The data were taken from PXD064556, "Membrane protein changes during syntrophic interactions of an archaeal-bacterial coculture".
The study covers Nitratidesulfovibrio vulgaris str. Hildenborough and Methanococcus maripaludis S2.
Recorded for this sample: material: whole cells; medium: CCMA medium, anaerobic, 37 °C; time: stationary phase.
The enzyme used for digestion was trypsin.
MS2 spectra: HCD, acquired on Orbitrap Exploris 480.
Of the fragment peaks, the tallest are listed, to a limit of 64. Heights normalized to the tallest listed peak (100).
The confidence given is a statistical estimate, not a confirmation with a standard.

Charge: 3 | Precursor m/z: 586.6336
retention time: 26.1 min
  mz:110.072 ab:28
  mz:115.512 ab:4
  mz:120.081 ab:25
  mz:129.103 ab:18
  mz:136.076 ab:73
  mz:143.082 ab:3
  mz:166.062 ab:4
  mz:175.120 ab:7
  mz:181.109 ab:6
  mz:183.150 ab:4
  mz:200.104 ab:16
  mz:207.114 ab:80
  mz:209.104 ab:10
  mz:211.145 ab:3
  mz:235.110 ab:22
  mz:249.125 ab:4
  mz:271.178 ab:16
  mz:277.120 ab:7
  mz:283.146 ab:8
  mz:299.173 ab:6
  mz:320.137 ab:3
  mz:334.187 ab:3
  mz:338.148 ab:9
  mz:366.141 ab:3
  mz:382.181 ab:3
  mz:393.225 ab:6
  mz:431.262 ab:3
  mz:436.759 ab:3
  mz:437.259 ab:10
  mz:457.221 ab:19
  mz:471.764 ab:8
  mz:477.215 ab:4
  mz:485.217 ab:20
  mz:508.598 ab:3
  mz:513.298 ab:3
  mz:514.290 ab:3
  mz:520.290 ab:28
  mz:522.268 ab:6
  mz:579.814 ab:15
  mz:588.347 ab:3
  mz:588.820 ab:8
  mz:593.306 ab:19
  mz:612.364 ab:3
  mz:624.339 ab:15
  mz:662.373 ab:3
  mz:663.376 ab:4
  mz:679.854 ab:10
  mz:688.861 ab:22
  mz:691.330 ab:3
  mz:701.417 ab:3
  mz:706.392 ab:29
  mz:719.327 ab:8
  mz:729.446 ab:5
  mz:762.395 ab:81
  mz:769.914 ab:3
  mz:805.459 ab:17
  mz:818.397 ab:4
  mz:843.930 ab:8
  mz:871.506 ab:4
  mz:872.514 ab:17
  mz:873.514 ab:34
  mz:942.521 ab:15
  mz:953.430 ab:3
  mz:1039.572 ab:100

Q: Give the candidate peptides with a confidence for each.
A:
1) AYFEAHPHVLAEFAR: 99%

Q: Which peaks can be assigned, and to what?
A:
imm(H)	110.072
imm(F)	120.081
imm(Y)	136.076
y1	175.120
internal AH-CO	181.109
a2	207.114
internal AH	209.104
b2	235.110
internal FE-CO	249.125
internal FE	277.120
internal EAH-H2O	320.137
internal PHV	334.187
internal EAH	338.148
b3	382.181
y3	393.225
y8²⁺	471.764
b8²⁺	477.215
internal FEAH	485.217
y13³⁺	508.598
y9²⁺	520.290
y4	522.268
y10-H2O²⁺	579.814
y10²⁺	588.820
y5	593.306
y11²⁺	624.339
y12-H2O²⁺	679.854
y12²⁺	688.861
y6	706.392
y13²⁺	762.395
y7	805.459
y14²⁺	843.930
y8	942.521
b8	953.430
y9	1039.572
Likely co-fragmented peptide: AAGVPIMVAVNK (2+, m/z 585.34): b2 143.082, b3 200.104, b4 299.173, y4 431.262, y8 871.506